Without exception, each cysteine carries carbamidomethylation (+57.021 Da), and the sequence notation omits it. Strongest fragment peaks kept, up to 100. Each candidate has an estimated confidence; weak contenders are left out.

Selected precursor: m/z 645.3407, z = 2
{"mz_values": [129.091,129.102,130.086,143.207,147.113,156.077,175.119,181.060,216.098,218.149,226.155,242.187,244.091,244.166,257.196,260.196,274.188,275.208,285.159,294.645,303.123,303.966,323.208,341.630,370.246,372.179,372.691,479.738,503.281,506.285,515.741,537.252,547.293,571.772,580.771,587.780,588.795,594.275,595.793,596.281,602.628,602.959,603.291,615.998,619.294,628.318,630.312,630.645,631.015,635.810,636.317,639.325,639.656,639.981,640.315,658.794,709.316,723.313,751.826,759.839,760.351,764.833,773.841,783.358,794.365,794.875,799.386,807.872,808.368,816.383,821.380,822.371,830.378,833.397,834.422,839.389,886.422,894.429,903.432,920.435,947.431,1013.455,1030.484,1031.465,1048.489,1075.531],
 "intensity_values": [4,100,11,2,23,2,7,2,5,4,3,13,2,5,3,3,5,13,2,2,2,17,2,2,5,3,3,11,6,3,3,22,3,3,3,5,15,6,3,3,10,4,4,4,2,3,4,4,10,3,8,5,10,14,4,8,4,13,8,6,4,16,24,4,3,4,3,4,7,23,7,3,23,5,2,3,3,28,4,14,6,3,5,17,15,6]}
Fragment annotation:
ion	m/z
y1	147.11
y2	260.20
y4	503.28
y7	833.40
y8	920.44
y9	1048.49
y10^2+	588.80
b2	242.19
b3	370.25
b9	1030.48
b9^2+	515.74
y1-18	129.10
y1-17	130.09
y9-17	1031.47
b9-17	1013.46
Top hit: IKQSSQDNELK (very strong)
PTMs: none; Chemical formula: C53H92N16O21; Theoretical neutral mass: 1288.6623 Da; Mass error: +3.5 ppm; Taxon: Homo sapiens; Observed mass: 1288.667 Da

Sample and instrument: The sample was prepared from Homo sapiens. Sample conditions: run type: blank. Enzyme: trypsin. Fragmentation by HCD; spectra measured on Q Exactive HF.